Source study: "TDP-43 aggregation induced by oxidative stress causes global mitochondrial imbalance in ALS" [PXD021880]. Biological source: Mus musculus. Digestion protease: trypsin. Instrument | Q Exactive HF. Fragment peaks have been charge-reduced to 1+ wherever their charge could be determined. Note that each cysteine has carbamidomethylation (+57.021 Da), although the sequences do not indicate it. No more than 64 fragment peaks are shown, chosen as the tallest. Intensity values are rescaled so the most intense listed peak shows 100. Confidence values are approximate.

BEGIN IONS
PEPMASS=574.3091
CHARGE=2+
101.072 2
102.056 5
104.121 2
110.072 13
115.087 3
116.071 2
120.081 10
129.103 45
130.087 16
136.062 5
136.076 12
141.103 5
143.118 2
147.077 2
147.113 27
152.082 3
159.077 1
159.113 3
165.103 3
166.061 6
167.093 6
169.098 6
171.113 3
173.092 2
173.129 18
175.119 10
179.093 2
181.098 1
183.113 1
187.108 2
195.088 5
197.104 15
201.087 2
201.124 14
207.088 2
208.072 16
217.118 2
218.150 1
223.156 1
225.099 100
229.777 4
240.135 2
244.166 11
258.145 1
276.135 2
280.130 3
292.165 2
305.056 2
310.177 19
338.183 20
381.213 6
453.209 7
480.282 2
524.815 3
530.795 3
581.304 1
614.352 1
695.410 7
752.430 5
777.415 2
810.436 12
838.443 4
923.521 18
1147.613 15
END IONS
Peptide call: SHIDKSVAYK (0.99)
Molecular formula: C51H82N14O16
Monoisotopic mass: 1146.6033 Da
Error: +0.3 ppm
Intensity explained: 69%
Cleavages seen: 9 of 9
Protein: TATA box-binding protein-associated factor RNA polymerase I subunit B (Taf1b, P97358)
Residues: 434-443
Species: Mus musculus
Peak identities:
110.072 → Imm-H
129.103 → y1-H2O+
130.087 → y1-NH3+
136.076 → Imm-Y
143.118 → int. VA-CO
147.113 → y1+
159.113 → int. SV-CO
169.098 → int. SV-H2O
171.113 → int. VA
187.108 → int. SV
197.104 → a2+
207.088 → b2-H2O+
225.099 → b2+
240.135 → int. SVA-H2O
258.145 → int. SVA
292.165 → y2-H2O+
310.177 → y2+
338.183 → b3+
381.213 → y3+
453.209 → b4+
480.282 → y4+
530.795 → y9++
581.304 → b5+
695.410 → y6+
810.436 → y7+
838.443 → b8+
923.521 → y8+
1147.613 → precursor+